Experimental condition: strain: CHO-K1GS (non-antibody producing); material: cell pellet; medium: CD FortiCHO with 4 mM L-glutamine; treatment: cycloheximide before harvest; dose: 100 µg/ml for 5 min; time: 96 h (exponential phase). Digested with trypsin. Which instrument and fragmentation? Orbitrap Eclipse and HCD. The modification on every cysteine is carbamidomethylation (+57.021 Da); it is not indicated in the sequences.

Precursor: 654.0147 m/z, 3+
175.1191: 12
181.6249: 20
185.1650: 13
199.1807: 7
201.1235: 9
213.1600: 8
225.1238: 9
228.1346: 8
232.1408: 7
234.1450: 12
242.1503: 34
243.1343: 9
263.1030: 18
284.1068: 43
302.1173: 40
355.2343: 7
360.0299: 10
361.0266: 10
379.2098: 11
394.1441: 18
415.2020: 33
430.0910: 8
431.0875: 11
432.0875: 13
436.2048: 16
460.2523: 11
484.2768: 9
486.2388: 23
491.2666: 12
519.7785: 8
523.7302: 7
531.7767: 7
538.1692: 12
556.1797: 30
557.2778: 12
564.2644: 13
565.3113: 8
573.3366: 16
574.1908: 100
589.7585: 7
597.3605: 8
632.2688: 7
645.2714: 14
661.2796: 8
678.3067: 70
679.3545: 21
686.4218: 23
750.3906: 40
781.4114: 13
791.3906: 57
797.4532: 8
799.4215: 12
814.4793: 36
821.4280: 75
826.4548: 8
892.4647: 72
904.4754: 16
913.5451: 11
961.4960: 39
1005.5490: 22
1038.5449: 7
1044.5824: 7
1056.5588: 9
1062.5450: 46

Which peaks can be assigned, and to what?
y2 +SK (234.1450), y4 +SD (436.2048), y5 +Q (564.2644), y6 +N (678.3067), y7 +L (791.3906), y8 +L (904.4754), y9 +G (961.4960), y10 +T (1062.5450), y10^2 (531.7767), b2 +LQ (242.1503), b3 +L (355.2343), b4 +E (484.2768), b5 +L (597.3605), b7 +DS (799.4215), b10 +VTG (1056.5588), y6-NH3 (661.2796), b2-NH3 (225.1238), b7-H2O (781.4114), b10-H2O (1038.5449)

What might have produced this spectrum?
1) LQLELDSVTGLLNQSDSK | very high

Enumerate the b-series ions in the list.
b2, b3, b4, b5, b7 and b10.

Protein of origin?
Myosin-9 (H671_2g5970, A0A061IEH1), residues 1307 to 1324 (shared; other genes: 1).

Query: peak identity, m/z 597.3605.
The signal at m/z 597.3605 corresponds to b5, namely the first 5 residues (LQLEL), charge 1+.

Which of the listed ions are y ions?
y2, y4, y5, y6, y7, y8, y9 and y10.